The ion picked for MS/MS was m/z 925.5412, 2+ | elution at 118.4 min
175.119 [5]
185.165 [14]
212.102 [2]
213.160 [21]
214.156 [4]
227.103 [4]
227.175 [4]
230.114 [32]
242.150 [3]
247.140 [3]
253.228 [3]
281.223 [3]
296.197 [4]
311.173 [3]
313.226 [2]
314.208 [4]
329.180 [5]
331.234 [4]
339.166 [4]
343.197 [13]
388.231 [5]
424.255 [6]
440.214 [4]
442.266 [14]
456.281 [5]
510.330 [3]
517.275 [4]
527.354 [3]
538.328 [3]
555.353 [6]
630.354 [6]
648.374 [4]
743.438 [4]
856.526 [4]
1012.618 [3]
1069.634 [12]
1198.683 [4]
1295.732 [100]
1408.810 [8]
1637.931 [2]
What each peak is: y1 at 175.119, y3 at 388.231, y4 at 517.275, y5 at 630.354, y6 at 743.438, y7 at 856.526, y9 at 1012.618, y10 at 1069.634, y11 at 1198.683, y12 at 1295.732, y12²⁺ at 648.374, y13 at 1408.810, y15 at 1637.931, b2 at 213.160, b3 at 314.208, b4 at 442.266, b5 at 555.353, b3-H2O at 296.197, b4-H2O at 424.255, b5-NH3 at 538.328, a2 at 185.165, a5 at 527.354, internal TQ-H2O at 212.102, internal QL-CO at 214.156, internal PE at 227.103, internal LL at 227.175, internal TQ at 230.114, internal QL at 242.150, internal VTQ-H2O at 311.173, internal VTQ at 329.180, internal TQL at 343.197, internal PEGGV at 440.214
Best match: LVTQLPEGGVLLLENVR (0.99)
Chemical formula: C83H144N22O25; Monoisotopic mass: 1849.0673 Da; Explained intensity: 92%; Bond coverage: 13 of 16; Protein match: Phosphoglycerate kinase (LOC100802480, A0A368UH36); Location: 106-122; Taxon: Glycine max; Order taken from the database: L1-V2, G9-V10, N15-V16

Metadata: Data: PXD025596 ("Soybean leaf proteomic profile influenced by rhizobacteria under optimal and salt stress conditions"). The sample under study is from Glycine max. Sample conditions: material: leaf; setting: growth chamber, vermiculite; time: 28 days after planting. Proteins were cut into peptides with trypsin. The spectra were recorded on Q Exactive HF.